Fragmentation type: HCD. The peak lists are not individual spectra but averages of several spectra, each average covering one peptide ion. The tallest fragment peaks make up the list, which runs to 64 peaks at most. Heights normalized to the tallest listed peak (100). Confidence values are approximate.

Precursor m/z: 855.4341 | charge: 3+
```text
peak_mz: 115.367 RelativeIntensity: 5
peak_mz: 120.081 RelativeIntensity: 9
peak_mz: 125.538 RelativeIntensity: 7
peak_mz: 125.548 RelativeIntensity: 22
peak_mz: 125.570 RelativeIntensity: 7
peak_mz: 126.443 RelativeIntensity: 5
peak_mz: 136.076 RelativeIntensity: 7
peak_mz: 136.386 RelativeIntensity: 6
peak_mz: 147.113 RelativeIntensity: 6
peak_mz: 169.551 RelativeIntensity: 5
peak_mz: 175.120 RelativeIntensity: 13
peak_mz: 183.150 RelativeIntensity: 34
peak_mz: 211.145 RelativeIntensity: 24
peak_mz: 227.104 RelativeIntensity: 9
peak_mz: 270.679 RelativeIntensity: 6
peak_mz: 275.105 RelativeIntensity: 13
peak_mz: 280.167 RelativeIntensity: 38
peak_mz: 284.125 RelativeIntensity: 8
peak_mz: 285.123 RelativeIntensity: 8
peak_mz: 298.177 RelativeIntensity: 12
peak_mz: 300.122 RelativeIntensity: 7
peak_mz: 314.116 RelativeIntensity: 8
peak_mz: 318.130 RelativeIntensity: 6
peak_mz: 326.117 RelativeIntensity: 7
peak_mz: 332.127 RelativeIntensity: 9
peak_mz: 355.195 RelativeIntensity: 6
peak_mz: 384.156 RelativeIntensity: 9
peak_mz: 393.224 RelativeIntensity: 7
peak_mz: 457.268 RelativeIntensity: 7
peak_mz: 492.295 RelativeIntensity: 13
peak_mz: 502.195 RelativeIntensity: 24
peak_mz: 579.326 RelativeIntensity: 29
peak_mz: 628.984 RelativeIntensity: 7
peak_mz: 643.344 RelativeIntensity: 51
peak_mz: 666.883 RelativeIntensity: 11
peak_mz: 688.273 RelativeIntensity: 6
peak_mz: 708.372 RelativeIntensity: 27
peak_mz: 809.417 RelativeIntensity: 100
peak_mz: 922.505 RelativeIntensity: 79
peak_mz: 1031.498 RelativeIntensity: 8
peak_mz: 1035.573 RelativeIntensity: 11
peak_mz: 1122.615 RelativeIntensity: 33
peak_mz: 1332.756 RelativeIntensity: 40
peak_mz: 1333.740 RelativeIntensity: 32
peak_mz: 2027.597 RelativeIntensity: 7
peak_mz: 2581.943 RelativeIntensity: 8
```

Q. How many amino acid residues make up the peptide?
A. Number of residues: 23.

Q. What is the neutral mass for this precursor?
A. 2563.280 Da, which is the difference m/z − 1.00728 multiplied by 3.

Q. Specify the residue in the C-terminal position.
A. Arginine [R].

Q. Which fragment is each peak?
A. 175.120: y1 +R, 393.224: y3 +FA, 492.295: y4 +V, 579.326: y5 +S, 708.372: y6 +E, 809.417: y7 +T, 922.505: y8 +I, 1035.573: y9 +L, 1122.615: y10 +S, 1332.756: y12 +PL, 666.883: y12^2, 332.127: b2 +W[+43.9898]T, 314.116: b2-18, 183.150: internal PL-28, 211.145: internal PL, 227.104: internal EP, 280.167: internal PLS-18, 284.125: internal GEP, 298.177: internal PLS, 300.122: internal TES-18, 318.130: internal TES, 457.268: internal LITE, 120.081: F immonium, 1333.740: y12 13C

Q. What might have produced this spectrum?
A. W[+43.9898]TSQSALDLGEPLSLITESVFAR
Confidence: high, 99%

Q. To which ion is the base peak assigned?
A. The peak at m/z 809.417 is assigned to y7, which represents the last 7 residues (TESVFAR), charge 1+.

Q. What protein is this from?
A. 6-phosphogluconate dehydrogenase, decarboxylating (gnd, P00350), residues 265 to 287.